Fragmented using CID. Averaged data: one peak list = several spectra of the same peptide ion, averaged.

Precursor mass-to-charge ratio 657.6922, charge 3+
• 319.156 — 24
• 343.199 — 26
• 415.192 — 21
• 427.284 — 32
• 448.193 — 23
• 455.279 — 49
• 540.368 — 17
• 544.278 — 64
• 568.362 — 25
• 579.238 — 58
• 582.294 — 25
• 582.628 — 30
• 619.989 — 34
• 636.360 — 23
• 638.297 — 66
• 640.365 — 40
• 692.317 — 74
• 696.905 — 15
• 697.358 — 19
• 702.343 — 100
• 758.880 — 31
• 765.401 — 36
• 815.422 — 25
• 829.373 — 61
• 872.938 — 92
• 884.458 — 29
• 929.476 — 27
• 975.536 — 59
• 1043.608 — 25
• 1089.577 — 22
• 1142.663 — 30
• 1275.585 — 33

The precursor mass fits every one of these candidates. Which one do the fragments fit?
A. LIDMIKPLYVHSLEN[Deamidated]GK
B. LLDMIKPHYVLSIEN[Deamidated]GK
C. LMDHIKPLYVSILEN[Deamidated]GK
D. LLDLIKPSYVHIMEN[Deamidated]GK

D: LLDLIKPSYVHIMEN[Deamidated]GK. Matching the b and y ions to the spectrum gives 6 for A, 6 for B, 4 for C and 19 for D.

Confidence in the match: 99%
Peak labels:
319.156	y_3
415.192	y_7++
427.284	a_4
448.193	y_4
455.279	b_4
540.368	a_5
568.362	b_5
579.238	y_5
582.294	y_15+++
582.628	y_15+++ iso1
619.989	y_16+++
638.297	y_11++
640.365	b_11++
692.317	y_6
696.905	b_12++
697.358	internal-PSYVHI
702.343	y_12++
758.880	y_13++
815.422	y_14++
829.373	y_7
872.938	y_15++
884.458	b_15++
929.476	y_16++
1142.663	b_10
1275.585	y_11